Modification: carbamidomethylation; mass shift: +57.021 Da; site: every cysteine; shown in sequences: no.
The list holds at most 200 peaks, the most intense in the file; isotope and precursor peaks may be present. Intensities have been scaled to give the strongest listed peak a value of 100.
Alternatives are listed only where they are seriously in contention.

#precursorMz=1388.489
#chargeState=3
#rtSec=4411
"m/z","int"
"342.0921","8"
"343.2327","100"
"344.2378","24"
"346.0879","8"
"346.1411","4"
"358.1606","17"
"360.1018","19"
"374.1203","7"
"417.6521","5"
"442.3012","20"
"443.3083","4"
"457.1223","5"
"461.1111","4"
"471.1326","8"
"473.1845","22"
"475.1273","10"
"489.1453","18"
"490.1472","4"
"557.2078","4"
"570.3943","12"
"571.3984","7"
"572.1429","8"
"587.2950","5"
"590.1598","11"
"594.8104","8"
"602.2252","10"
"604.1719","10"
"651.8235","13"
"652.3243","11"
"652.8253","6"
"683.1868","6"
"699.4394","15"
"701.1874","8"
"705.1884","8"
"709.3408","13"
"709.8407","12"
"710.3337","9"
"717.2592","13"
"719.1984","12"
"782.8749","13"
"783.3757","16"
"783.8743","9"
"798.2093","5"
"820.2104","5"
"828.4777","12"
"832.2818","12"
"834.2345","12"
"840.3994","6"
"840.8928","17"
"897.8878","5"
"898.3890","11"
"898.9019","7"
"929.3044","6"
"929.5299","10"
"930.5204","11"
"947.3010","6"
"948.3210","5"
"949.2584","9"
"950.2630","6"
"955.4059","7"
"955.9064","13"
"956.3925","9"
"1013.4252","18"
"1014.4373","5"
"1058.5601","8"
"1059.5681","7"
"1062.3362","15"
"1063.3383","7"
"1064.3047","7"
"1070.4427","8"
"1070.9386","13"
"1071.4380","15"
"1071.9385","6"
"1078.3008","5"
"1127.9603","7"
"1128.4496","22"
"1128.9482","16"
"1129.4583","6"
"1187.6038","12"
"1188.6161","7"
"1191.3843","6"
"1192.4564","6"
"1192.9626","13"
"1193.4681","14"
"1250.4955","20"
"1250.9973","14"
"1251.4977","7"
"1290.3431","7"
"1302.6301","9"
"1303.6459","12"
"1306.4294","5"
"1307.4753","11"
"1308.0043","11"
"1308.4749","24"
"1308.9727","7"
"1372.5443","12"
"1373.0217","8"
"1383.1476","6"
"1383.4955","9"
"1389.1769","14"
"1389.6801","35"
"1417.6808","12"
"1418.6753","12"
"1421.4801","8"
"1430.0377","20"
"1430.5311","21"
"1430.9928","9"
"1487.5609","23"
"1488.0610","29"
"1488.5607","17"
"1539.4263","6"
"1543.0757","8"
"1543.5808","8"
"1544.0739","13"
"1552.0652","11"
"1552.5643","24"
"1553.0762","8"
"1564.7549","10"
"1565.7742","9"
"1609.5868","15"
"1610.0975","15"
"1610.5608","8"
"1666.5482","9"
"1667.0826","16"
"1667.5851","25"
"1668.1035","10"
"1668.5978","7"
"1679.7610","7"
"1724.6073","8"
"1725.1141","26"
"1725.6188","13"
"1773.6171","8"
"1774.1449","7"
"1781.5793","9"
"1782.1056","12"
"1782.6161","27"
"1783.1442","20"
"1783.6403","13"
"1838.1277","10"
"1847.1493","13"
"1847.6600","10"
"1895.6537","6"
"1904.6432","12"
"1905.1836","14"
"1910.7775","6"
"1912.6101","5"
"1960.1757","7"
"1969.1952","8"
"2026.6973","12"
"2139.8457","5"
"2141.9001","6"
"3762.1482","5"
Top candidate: IDEDEDDDDEDDEDDEDDDDDDFDDEETEEKVPVK - high
Modifications: none | Molecular formula: C163H231N37O91 | Calculated monoisotopic mass: 4162.4586 Da | Intensity explained: 42% | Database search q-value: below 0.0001 | Neutral mass: 4162.445 Da | Stretches of unproven order: I1-E3, D12-E13, P33-K35
Ion assignments:
343.2327  y3
344.2378  y3 13C
473.1845  b4
442.3012  y4
360.1018  int DED
489.1453  int DEDE
358.1606  b3
783.3757  y13++ 13C
1071.4380  y18++ 13C2
1062.3362  b9
699.4394  y6
1193.4681  y20++ 13C2
1070.9386  y18++ 13C
717.2592  b6
1544.0739  y26-NH3++ 13C2
782.8749  y13++
651.8235  y11++
1192.9626  y20++ 13C
709.3408  y12++
955.9064  y16++ 13C
1417.6808  y12
570.3943  y5
709.8407  y12++ 13C
832.2818  b7
1187.6038  y10
1418.6753  y12 13C
828.4777  y7
652.3243  y11++ 13C
1307.4753  y22++
929.5299  y8
475.1273  int DEDD
1564.7549  y13
602.2252  b5
1302.6301  y11
783.8743  y13++ 13C2
342.0921  int DED-H2O
1070.4427  y18++
1058.5601  y9
1543.5808  y26-NH3++ 13C
1543.0757  y26-NH3++
346.0879  int DDD
955.4059  y16++
1059.5681  y9 13C
374.1203  int EDE
571.3984  y5 13C
1188.6161  y10 13C
1127.9603  y19++
1679.7610  y14
1063.3383  b9 13C
1192.4564  y20++
929.3044  b8-H2O
652.8253  y11++ 13C2
1071.9385  y18++ 13C3
840.3994  y14++
947.3010  b8
1191.3843  b10
1306.4294  b11
897.8878  y15++
2139.8457  y18
443.3083  y4 13C
461.1111  int DDDD
490.1472  int DEDE 13C

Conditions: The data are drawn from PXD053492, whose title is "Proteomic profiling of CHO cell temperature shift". Taxonomy: Cricetulus griseus. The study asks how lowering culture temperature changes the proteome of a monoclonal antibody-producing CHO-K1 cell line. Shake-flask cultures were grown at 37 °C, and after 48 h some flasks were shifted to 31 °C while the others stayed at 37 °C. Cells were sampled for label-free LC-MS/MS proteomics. The sample: strain: CHO-K1 (monoclonal antibody producing); material: cells; medium: SFM-II; treatment: temperature shift to 31 °C. The digestion used trypsin. The peptide ions were fragmented by HCD; the mass spectrometer was Orbitrap Eclipse.